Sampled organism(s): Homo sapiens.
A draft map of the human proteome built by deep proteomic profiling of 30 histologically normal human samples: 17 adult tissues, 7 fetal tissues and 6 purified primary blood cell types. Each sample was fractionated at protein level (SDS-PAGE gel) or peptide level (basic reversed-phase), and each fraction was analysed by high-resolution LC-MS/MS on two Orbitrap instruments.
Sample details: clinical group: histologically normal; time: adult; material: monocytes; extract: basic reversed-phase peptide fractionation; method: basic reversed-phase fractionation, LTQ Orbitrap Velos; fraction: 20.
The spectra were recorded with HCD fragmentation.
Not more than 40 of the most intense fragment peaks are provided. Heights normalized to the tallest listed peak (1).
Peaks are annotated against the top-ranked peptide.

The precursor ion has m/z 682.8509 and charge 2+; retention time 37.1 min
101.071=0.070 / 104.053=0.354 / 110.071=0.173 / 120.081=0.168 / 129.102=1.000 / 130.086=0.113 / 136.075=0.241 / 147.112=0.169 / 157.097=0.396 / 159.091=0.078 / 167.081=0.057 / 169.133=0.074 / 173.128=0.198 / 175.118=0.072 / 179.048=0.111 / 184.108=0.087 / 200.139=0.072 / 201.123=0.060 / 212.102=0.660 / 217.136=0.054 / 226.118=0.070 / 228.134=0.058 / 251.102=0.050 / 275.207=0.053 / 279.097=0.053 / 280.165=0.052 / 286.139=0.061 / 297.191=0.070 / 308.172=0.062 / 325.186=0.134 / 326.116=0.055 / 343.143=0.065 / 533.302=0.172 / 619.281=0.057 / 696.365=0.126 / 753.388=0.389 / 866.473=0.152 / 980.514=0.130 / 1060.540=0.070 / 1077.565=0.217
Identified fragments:
imm. M	104.053
a1	129.102
y1-NH3	130.086
imm. Y	136.075
y1	147.112
b1	157.097
internal-PN-CO	184.108
internal-NI-CO	200.139
internal-PN	212.102
internal-NI	228.134
y2	275.207
internal-PNI	325.186
internal-MPN	343.143
y5	533.302
y6	696.365
y7	753.388
y8	866.473
y9	980.514
y10-NH3	1060.540
y10	1077.565
Candidate: [+43.0058]-LMPNIGYGSNKK
Posterior probability: 0.99
Mods: carbamylation on the N-terminus | Calculated mass: 1363.6918 Da | Intensity explained: 74% | Bonds covered: 9 of 11 | Source protein: Large ribosomal subunit protein eL32 (RPL32, P62910) | Position in protein: 54-65 | Taxon: Homo sapiens | Order taken from the database: G8-N10